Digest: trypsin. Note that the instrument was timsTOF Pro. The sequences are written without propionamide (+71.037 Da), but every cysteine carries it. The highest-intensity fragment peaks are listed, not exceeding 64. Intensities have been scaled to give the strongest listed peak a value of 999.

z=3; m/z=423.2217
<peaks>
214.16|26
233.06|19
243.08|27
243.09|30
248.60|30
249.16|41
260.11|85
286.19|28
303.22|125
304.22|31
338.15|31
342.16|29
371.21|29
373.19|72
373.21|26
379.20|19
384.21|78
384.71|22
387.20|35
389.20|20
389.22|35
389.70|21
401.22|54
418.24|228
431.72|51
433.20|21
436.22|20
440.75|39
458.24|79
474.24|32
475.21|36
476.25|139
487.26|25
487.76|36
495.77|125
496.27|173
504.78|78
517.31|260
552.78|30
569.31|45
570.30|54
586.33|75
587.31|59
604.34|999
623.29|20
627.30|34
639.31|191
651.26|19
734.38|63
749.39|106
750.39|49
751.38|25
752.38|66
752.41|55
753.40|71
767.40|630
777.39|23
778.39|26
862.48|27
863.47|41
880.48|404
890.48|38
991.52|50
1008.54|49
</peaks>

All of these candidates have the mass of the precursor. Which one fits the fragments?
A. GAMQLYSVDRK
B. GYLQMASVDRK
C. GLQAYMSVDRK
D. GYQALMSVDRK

Answer A: GAMQLYSVDRK. Matching b and y ions: 12 for A, 4 for B, 4 for C and 4 for D.

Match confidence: 0.99
What each peak is: 260.11 b3 | 286.19 y2-NH3 | 303.22 y2 | 371.21 internal-VDR | 373.19 internal-MQL | 384.21 y6++ | 401.22 y3-NH3 | 418.24 y3 | 440.75 y7++ | 458.24 internal-SVDR | 495.77 y8-H2O++ | 496.27 y8-NH3++ | 504.78 y8++ | 517.31 y4 | 570.30 y9++ | 586.33 y5-H2O | 587.31 y5-NH3 | 604.34 y5 | 749.39 y6-H2O | 750.39 y6-NH3 | 767.40 y6 | 862.48 y7-H2O | 863.47 y7-NH3 | 880.48 y7 | 991.52 y8-NH3 | 1008.54 y8